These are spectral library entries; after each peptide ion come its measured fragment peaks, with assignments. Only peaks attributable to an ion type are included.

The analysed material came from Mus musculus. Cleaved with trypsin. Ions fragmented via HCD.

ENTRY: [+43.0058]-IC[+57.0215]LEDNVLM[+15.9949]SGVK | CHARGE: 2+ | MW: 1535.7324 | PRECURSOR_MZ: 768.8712
# MZ | Relative | label
129.102 | 0.71 | a1
133.043 | 1.00 | imm(C(cam))
147.113 | 0.53 | y1
157.097 | 0.13 | b1
303.203 | 0.15 | y3
317.128 | 0.77 | b2
390.235 | 0.35 | y4
403.163 | 0.12 | int C[+57.0215]LE
430.210 | 0.13 | b3
537.273 | 0.19 | y5
586.357 | 0.36 | y6-CH4SO
650.354 | 0.56 | y6
863.466 | 0.13 | y8
914.495 | 0.42 | y9-CH4SO
978.490 | 0.44 | y9
1107.535 | 0.59 | y10
1156.618 | 0.20 | y11-CH4SO
1220.625 | 0.18 | y11
1380.650 | 0.13 | y12
Conf.: very likely

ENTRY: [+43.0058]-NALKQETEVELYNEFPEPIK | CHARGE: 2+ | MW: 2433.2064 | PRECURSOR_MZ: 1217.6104
# MZ | Relative | label
129.102 | 0.43 | y1-H2O
136.076 | 0.02 | imm(Y)
147.113 | 0.13 | y1
158.056 | 0.17 | b1
183.150 | 0.11 | int PI-CO
211.144 | 0.06 | int PI
227.103 | 0.07 | int PE
229.093 | 1.00 | b2
242.186 | 0.17 | y2-H2O
257.160 | 0.02 | int KQ
258.109 | 0.02 | int QE
260.198 | 0.02 | y2
314.182 | 0.13 | a3
324.155 | 0.02 | int PEP
325.151 | 0.08 | b3-NH3
339.238 | 0.03 | y3-H2O
342.177 | 0.29 | b3
357.250 | 0.57 | y3
386.203 | 0.07 | int KQE
437.240 | 0.09 | int PEPI
453.242 | 0.02 | b4-NH3
468.279 | 0.02 | y4-H2O
486.292 | 0.02 | y4
487.254 | 0.02 | int KQET
580.319 | 0.03 | b5-H2O
581.306 | 0.07 | b5-NH3
583.346 | 0.65 | y5
598.331 | 0.07 | b5
710.352 | 0.02 | b6-NH3
727.372 | 0.08 | b6
730.414 | 0.27 | y6
859.455 | 0.10 | y7
956.469 | 0.03 | y8-NH3
973.500 | 0.21 | y8
1039.511 | 0.02 | b9-NH3
1047.025 | 0.07 | y17++
1103.566 | 0.03 | y18++
1136.565 | 0.22 | y9
1185.578 | 0.03 | b10
1209.103 | 0.03 | prec-NH3++
1249.645 | 0.21 | y10
1378.689 | 0.23 | y11
1477.756 | 0.15 | y12
1478.761 | 0.16 | y12 isotope
1606.803 | 0.12 | y13
1707.849 | 0.23 | y14
1836.885 | 0.17 | y15
1947.922 | 0.09 | y16-NH3
1964.946 | 0.12 | y16
2093.057 | 0.03 | y17
Conf.: very likely